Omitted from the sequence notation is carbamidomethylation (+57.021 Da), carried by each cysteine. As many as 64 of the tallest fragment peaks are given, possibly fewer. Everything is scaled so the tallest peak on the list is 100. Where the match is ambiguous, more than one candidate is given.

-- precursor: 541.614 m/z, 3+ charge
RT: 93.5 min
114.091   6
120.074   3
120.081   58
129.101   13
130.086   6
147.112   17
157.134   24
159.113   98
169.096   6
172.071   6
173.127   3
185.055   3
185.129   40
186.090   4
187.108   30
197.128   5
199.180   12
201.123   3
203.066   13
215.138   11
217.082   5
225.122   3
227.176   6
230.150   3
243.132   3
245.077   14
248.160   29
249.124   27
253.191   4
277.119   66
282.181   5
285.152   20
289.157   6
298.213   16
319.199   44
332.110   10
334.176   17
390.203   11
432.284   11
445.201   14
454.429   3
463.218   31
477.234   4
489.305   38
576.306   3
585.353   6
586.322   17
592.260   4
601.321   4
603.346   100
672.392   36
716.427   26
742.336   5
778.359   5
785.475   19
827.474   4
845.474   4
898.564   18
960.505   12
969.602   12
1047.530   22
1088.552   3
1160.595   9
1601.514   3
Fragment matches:
147.11  y1+ +K
248.16  y2+ +T
319.20  y3+ +A
432.28  y4+ +L
489.31  y5+ +G
603.35  y6+ +N
716.43  y7+ +I
845.47  y8+ +E
960.51  y9+ +D
1047.53  y10+ +S
1160.60  y11+ +I
187.11  b2+ +SV
334.18  b3+ +F
463.22  b4+ +E
576.31  b5+ +I
778.36  b7+ +SD
129.10  y1-H2O+
130.09  y1-NH3+
230.15  y2-H2O+
586.32  y6-NH3+
827.47  y8-H2O+
169.10  b2-H2O+
445.20  b4-H2O+
159.11  a2+
172.07  int NG
173.13  int IS-CO
185.06  int SD-H2O
201.12  int IS
203.07  int SD
215.14  int EI-CO
217.08  int DE-CO
225.12  int EI-H2O
243.13  int EI
245.08  int DE
249.12  int FE-CO
277.12  int FE
332.11  int SDE
390.20  int FEI
477.23  int FEIS
120.08  imm. F
Best hit: SVFEISDEINGLATK (prob. 0.99)
Modified residues: none
Elemental formula: C71H115N17O26
Calculated monoisotopic mass: 1621.8199 Da
Share of listed intensity explained: 75%
Bond coverage: 13 of 14
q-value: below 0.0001
Protein: Dihydrolipoyllysine-residue acetyltransferase component of pyruvate dehydrogenase complex (pdhC, P21883)
Location: 328-342
Organism: Bacillus subtilis
Observed mass: 1621.820 Da
Another precursor seems to contribute: IALLSPDLLK (2+, m/z 541.85): b2+ 185.13, b3+ 298.21, y6+ 672.39, y7+ 785.48, y8+ 898.56, y9+ 969.60

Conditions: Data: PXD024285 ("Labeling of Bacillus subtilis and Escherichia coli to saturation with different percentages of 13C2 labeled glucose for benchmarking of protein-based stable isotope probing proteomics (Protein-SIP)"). The study's record names Escherichia coli and Bacillus subtilis subsp. subtilis 6051-HGW. Benchmark for protein-based stable isotope probing: Escherichia coli and Bacillus subtilis pure cultures were grown to saturation labeling with glucose in which 0 to 10% was replaced by single-carbon labeled 13C2 glucose (eight levels, triplicate cultures). Proteomes were measured to test algorithms estimating 13C content of peptides. Experimental condition: strain: ATCC 6051; material: cells; medium: Bacillus minimal medium with glucose; treatment: glucose-2-13C labeling; dose: 0% 13C2 glucose (natural abundance). The sample was digested using trypsin. The mass spectrometer used was Q Exactive Plus, with HCD as the fragmentation method.